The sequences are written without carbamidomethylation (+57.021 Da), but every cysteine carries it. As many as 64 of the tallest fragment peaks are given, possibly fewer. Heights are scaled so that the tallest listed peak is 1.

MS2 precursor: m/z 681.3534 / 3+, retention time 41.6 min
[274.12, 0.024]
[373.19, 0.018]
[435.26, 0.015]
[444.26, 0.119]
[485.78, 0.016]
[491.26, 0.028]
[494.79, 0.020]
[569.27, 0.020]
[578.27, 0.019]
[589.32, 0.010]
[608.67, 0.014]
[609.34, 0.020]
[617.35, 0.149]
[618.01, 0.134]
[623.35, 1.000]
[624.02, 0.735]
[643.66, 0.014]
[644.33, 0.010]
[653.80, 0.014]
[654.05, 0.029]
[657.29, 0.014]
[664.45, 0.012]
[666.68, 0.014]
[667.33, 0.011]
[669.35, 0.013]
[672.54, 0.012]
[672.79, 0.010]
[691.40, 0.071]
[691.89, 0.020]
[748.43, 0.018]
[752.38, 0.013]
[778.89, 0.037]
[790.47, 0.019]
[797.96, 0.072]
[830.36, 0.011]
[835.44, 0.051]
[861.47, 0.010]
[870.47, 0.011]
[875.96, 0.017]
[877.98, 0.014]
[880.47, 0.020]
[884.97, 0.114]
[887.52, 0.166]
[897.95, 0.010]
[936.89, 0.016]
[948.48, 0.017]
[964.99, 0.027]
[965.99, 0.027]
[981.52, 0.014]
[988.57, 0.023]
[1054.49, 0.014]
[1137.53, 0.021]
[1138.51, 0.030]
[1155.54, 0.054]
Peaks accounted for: no assignments
ID: unidentified
Neutral mass: 2041.038 Da

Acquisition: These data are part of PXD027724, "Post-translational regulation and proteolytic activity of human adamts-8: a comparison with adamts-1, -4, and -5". The analysed material came from Homo sapiens. Sample details: material: recombinant osteopontin in vitro digest; treatment: ADAMTS8 digestion. Digestion: trypsin. Data were collected with CID fragmentation on Orbitrap Fusion Lumos.